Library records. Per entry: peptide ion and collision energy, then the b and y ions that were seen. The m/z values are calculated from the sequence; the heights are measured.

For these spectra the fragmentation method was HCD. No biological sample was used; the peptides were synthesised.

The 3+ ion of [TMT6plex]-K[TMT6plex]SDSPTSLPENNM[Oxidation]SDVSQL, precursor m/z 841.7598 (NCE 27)
260.160 7 (y2); 294.218 1 (b1++); 347.193 11 (y3); 395.247 7 (b3++); 438.763 2 (b4++)
446.261 1 (y4); 537.813 8 (b6++); 581.329 23 (b7++); 587.428 3 (b1); 637.871 100 (b8++)
686.398 1 (b9++); 750.919 16 (b10++); 789.487 7 (b3); 807.941 16 (b11++); 864.962 14 (b12++)
938.480 9 (b13++); 981.996 4 (b14++); 1039.509 22 (b15++); 1089.043 23 (b16++); 1132.559 8 (b17++)
1196.589 1 (b18++); 1249.536 7 (y11); 1274.736 8 (b8)

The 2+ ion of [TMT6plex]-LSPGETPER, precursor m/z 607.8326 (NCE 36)
175.119 100 (y1); 304.162 1 (y2); 343.254 88 (b1); 393.193 2 (y7++); 401.214 25 (y3)
430.286 92 (b2); 502.262 82 (y4); 584.361 15 (b4); 631.305 3 (y5); 688.326 7 (y6)
713.403 91 (b5); 785.379 70 (y7); 814.451 66 (b6); 872.411 87 (y8); 1040.546 32 (b8)

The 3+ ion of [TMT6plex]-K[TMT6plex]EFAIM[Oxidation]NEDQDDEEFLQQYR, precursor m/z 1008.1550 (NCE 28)
175.119 14 (y1); 338.182 14 (y2); 432.273 14 (b3++); 466.241 29 (y3); 467.792 29 (b4++)
524.334 57 (b5++); 594.299 43 (y4); 597.852 43 (b6++); 654.873 14 (b7++); 707.383 29 (y5)
719.394 57 (b8++); 776.908 100 (b9++); 840.937 29 (b10++); 854.452 43 (y6); 898.451 43 (b11++)
934.576 14 (b4); 955.964 43 (b12++); 983.495 29 (y7); 1020.485 14 (b13++); 1047.660 29 (b5)
1085.007 29 (b14++); 1112.537 29 (y8); 1158.541 14 (b15++); 1227.564 29 (y9); 1342.591 14 (y10)
1470.650 14 (y11)

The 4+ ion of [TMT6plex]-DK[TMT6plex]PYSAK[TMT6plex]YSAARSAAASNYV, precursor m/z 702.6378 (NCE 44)
118.086 26 (y1); 281.150 32 (y2); 345.197 100 (b1); 351.731 30 (b2++); 395.193 3 (y3)
400.258 4 (b3++); 481.789 10 (b4++); 493.304 11 (b7+++); 525.305 17 (b5++); 547.659 7 (b8+++)
560.824 8 (b6++); 576.669 19 (b9+++); 600.348 20 (b10+++); 624.027 19 (b11+++); 676.061 6 (b12+++)
728.751 16 (b14+++); 739.453 6 (b7++); 752.430 11 (b15+++); 776.109 7 (b16+++); 805.120 6 (b17+++)
820.984 6 (b8++); 843.134 11 (b18+++); 864.500 5 (b9++); 935.538 10 (b11++); 962.571 5 (b4)
1049.603 7 (b5); 1092.623 5 (b14++); 1163.660 5 (b16++); 1167.575 4 (y12)

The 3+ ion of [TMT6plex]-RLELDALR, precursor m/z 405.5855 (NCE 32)
175.119 34 (y1); 193.639 8 (b1++); 288.203 5 (y2); 314.703 16 (b3++); 359.240 43 (y3)
371.245 3 (b4++); 428.758 100 (b5++); 464.277 36 (b6++); 474.267 46 (y4); 520.819 12 (b7++)
587.351 24 (y5); 628.398 2 (b3); 716.394 7 (y6); 829.478 8 (y7); 856.509 12 (b5)
927.546 10 (b6)

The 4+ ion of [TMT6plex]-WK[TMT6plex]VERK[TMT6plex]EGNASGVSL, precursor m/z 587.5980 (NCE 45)
132.102 100 (y1); 219.134 85 (y2); 387.257 7 (b2++); 416.250 9 (b1); 436.792 5 (b3++)
501.313 16 (b4++); 505.664 1 (b6+++); 548.678 8 (b7+++); 567.685 6 (b8+++); 579.363 4 (b5++)
605.700 23 (b9+++); 629.379 10 (b10+++); 658.389 31 (b11+++); 677.397 30 (b12+++); 710.419 2 (b13+++)
773.507 4 (b2); 851.024 7 (b8++); 908.046 7 (b9++); 987.080 5 (b11++); 1001.618 9 (b4)
1015.591 4 (b12++)